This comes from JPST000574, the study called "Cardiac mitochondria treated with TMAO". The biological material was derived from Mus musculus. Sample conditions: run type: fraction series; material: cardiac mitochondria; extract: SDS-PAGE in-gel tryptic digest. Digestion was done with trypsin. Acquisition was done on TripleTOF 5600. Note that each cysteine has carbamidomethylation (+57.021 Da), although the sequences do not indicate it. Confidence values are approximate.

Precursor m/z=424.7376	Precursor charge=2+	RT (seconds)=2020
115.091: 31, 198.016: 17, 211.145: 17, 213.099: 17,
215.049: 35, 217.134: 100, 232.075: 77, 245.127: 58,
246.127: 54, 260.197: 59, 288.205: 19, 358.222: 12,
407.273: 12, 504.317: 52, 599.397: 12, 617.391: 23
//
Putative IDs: {"ACIPFLK": "99%"}
Modifications: only the fixed ones
Chemical formula: C40H65N9O9S
Mass error: -2.3 ppm
Intensity explained: 37%
Backbone bonds with an ion: 4 of 6
Order taken from the database: A1-C2, L6-K7
Labelled peaks: 232.075: b(2) | 260.197: y(2) | 504.317: y(4) | 617.391: y(5) | 407.273: y(3)